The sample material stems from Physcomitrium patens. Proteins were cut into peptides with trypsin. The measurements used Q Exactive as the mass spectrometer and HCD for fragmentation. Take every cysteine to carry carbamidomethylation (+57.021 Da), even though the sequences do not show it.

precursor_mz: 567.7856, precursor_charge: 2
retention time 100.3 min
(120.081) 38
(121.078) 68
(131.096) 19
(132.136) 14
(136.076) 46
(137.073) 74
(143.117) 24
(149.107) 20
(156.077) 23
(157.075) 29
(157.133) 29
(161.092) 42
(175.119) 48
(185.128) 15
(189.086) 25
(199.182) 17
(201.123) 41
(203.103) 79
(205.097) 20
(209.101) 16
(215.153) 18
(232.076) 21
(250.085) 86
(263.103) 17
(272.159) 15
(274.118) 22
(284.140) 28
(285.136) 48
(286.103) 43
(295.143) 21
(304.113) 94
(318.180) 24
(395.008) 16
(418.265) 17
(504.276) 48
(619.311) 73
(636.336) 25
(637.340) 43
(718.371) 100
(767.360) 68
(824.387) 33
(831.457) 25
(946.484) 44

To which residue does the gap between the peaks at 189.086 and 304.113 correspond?
A gap of 115.027 fits aspartate (D), residue mass 115.027.

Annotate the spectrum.
y1 +R at 175.12 | y4 +SIE at 504.28 | y5 +D at 619.31 | y6 +V at 718.37 | y7 +I at 831.46 | y8 +D at 946.48 | b2 +TS at 189.09 | b3 +D at 304.11 | b3-H2O at 286.10 | a2 at 161.09

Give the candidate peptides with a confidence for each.
TSDIVDSIER
Chance of being right: 0.99
Runners-up: nothing close

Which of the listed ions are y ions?
y1, y4, y5, y6, y7 and y8.

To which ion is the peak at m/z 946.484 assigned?
The ion y8 gives the peak at m/z 946.484; it corresponds to the last 8 residues (DIVDSIER), charge 1+.

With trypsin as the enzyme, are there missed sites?
None present.